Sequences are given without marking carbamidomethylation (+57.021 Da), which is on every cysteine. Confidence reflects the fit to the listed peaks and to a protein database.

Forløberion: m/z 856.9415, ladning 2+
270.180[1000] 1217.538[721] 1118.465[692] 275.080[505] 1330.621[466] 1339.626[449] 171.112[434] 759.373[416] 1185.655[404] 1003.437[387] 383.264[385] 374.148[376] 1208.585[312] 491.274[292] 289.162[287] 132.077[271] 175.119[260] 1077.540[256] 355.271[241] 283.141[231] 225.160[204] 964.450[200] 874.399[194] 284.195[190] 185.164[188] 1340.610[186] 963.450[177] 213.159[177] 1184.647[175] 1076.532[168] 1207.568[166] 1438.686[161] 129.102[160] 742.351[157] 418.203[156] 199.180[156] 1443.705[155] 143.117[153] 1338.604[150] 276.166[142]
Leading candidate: GLVILVDEDQNVENR
Assignment confidence: near certain
Modified residues: none | Intensity explained: 55% | Backbone bonds with an ion: 11 of 14 | From protein: Heat-inducible transcription repressor HrcA (hrcA, A0A1I7NTB7) | Location: 161-175 | Observed mass: 1711.868 Da | Order not shown by the fragments: G1-L2, Q10-V12
Explained peaks: 175.119 [y1]; 289.162 [y2]; 418.203 [y3]; 759.373 [y6]; 874.399 [y7]; 1003.437 [y8]; 1118.465 [y9]; 1217.538 [y10]; 1330.621 [y11]; 1443.705 [y12]; 171.112 [b2]; 270.180 [b3]; 383.264 [b4]; 742.351 [y6-17]; 143.117 [a2]; 355.271 [a4]; 185.164 [int. LV-28]; 213.159 [int. LV]
Probably co-isolated: NCVMMLDEIDKMGR (2+), giving 275.080 [b2]; 374.148 [b3]; 491.274 [y4]; 963.450 [y8]; 1076.532 [y9]

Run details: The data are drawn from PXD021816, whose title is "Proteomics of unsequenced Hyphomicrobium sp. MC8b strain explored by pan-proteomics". organism=Hyphomicrobium sp. MC8b. Recorded for this sample: strain: MC8b; material: cells; medium: mineral minimal medium; time: exponential phase; genome: PRJEB40967. Digested with trypsin. Instrument: Q Exactive HF.